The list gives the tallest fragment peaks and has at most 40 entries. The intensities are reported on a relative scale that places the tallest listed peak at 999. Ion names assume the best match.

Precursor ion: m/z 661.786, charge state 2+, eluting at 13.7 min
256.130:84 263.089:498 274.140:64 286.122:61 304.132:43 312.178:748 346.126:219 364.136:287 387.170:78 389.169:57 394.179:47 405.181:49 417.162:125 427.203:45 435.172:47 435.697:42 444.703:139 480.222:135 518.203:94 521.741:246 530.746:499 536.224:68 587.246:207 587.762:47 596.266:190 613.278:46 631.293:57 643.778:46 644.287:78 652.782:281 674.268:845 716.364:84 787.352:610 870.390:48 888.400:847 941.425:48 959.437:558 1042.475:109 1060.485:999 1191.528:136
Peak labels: 312.178 y2 +HR, 427.203 y3 +D, 674.268 y5 +SC[Carbamidomethyl], 787.352 y6 +L, 394.179 y6(2+), 888.400 y7 +T, 444.703 y7(2+), 959.437 y8 +A, 480.222 y8(2+), 1060.485 y9 +T, 530.746 y9(2+), 1191.528 y10 +M, 596.266 y10(2+), 263.089 b2 +MM, 364.136 b3 +T, 435.172 b4 +A, 536.224 b5 +T, 870.390 y7-H2O, 435.697 y7-H2O(2+), 941.425 y8-H2O, 1042.475 y9-H2O, 521.741 y9-H2O(2+), 346.126 b3-H2O, 417.162 b4-H2O, 631.293 b6-H2O, 652.782 precursor-H2O(2+), 256.130 internal TAT-H2O, 274.140 internal TAT, 286.122 internal MTA-H2O, 304.132 internal MTA, 405.181 internal MTAT
Putative IDs:
1. MMTATLSC[Carbamidomethyl]DHR: firm, 99%
PTMs: carbamidomethylation on C8
Chemical formula: C51H87N17O18S3
Matched intensity: 92%
Cleavages seen: 8 of 10
Protein's organism: Myxococcus xanthus

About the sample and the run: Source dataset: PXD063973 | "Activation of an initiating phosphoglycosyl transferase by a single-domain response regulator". Sample from Myxococcus xanthus DK 1622. Sample details: strain: DK1622 background; material: cells. Proteins were cut into peptides with trypsin. Instrument used: Orbitrap Exploris 480. Fragmentation used: HCD.